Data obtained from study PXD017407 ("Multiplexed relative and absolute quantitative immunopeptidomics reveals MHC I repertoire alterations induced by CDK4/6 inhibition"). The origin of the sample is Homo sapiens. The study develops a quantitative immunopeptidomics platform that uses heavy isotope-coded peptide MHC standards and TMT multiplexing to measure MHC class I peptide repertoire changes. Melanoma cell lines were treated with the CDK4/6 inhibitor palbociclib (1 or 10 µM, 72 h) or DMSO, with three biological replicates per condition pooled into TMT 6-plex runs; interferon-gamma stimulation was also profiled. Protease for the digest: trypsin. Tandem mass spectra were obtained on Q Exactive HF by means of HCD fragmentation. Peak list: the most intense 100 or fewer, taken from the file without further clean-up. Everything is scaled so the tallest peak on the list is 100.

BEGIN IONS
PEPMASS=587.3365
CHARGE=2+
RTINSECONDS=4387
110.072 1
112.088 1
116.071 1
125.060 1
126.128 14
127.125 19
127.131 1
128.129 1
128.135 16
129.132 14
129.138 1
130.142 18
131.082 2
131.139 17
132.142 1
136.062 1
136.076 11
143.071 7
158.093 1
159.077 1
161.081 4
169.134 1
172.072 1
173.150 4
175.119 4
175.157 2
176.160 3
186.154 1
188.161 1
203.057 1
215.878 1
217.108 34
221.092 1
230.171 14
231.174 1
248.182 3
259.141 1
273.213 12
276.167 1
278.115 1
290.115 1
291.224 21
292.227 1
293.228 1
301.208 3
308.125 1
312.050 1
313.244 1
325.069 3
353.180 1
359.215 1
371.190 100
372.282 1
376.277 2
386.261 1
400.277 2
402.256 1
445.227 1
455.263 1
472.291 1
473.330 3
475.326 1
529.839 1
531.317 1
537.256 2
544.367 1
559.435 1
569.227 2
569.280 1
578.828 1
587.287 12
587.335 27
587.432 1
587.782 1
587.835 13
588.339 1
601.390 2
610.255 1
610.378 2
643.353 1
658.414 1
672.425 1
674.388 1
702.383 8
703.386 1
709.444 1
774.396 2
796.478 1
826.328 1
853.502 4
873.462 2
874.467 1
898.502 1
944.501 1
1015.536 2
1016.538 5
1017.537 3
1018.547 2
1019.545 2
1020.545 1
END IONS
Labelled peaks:
m/z 587.335: parent^2
m/z 127.125: reporter
m/z 130.142: reporter
m/z 131.139: reporter
m/z 128.135: reporter
m/z 129.132: reporter
m/z 230.171: intact tag
m/z 126.128: reporter
m/z 587.835: parent^2 13C
m/z 273.213: a1
m/z 702.383: b5
m/z 175.119: y1
m/z 301.208: b1
m/z 400.277: b2
m/z 873.462: y8
m/z 774.396: y7
m/z 703.386: b5 13C
m/z 588.339: parent^2 13C2
m/z 128.129: reporter
m/z 259.141: y2-17
m/z 129.138: reporter
m/z 127.131: reporter
m/z 531.317: b3
m/z 472.291: y4
m/z 455.263: y4-17
m/z 674.388: a5
m/z 874.467: y8 13C
m/z 372.282: a2
m/z 643.353: y6
m/z 276.167: y2
m/z 898.502: b7
m/z 231.174: intact tag 13C
m/z 112.088: imm R-17
m/z 132.142: reporter 13C
m/z 158.093: y1-17
m/z 578.828: parent-17^2
Sequences that fit:
1. [+229.1629]-AVMGNPVTR (prob. 70%)
Precursor neutral mass: 1172.658 Da